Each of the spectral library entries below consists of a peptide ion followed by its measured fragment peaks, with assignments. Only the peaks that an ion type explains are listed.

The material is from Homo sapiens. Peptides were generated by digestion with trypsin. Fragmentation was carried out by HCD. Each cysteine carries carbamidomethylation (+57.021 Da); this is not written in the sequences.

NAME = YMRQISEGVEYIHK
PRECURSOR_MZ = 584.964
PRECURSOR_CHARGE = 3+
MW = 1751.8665
102.055 : 17.5 "Imm-E"
110.071 : 43.4 "Imm-H"
129.102 : 50.0 "y1-18"
130.086 : 22.5 "y1-17"
136.076 : 100.0 "Imm-Y"
147.113 : 39.5 "y1"
266.161 : 14.6 "y2-18"
267.116 : 10.4 "a2"
284.171 : 31.1 "y2"
560.317 : 10.6 "y4"
579.270 : 18.1 "b4"
671.349 : 10.7 "y5-18"
689.362 : 22.9 "y5"
692.350 : 11.4 "b5"
788.430 : 25.4 "y6"
845.447 : 18.1 "y7"
965.454 : 24.1 "b8"
Match probability: 0.99

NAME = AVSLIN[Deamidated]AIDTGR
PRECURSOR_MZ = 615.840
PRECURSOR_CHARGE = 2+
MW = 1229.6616
143.118 : 13.5 "a2"
171.113 : 16.5 "b2"
173.129 : 6.8 "int(SL-28)"
201.124 : 8.4 "int(SL)"
240.134 : 11.9 "b3-18"
258.146 : 14.6 "b3"
314.209 : 10.6 "int(SLI)"
333.189 : 7.1 "y3"
343.235 : 5.2 "a4"
353.219 : 26.6 "b4-18"
371.229 : 21.7 "b4"
430.728 : 14.7 "y8^2"
448.217 : 7.7 "y4"
456.318 : 4.8 "a5"
466.304 : 4.9 "b5-18"
484.315 : 9.4 "b5"
530.786 : 10.1 "y10^2"
606.839 : 24.3 "precursor-18^2"
632.333 : 7.5 "y6"
747.364 : 100.0 "y7"
860.450 : 47.3 "y8"
973.531 : 9.0 "y9"
1060.565 : 28.2 "y10"
Match probability: 0.99

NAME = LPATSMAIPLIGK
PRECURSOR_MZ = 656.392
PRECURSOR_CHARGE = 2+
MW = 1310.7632
129.103 : 9.1 "y1-18"
130.087 : 3.2 "y1-17"
141.103 : 15.7 "int(PA-28)"
147.113 : 5.2 "y1"
169.098 : 25.2 "int(PA)"
183.150 : 26.8 "a2"
186.125 : 10.1 "y2-18"
204.135 : 25.9 "y2"
211.145 : 32.9 "b2"
252.135 : 13.0 "int(PAT-18)"
270.146 : 19.1 "int(PAT)"
282.183 : 5.2 "b3"
317.220 : 23.7 "y3"
324.231 : 11.3 "int(IPL)"
365.222 : 3.2 "b4-18"
381.252 : 3.2 "int(PLIG)"
391.166 : 3.1 "int(ATSM)"
527.357 : 100.0 "y5"
559.258 : 10.2 "int(PATSMA)"
640.447 : 4.6 "y6"
654.329 : 11.1 "b7-18"
672.342 : 8.8 "b7"
711.479 : 13.7 "y7"
785.427 : 4.1 "b8"
842.521 : 3.5 "y8"
929.557 : 11.5 "y9"
1030.598 : 15.7 "y10"
1101.642 : 12.0 "y11"
Match probability: 0.99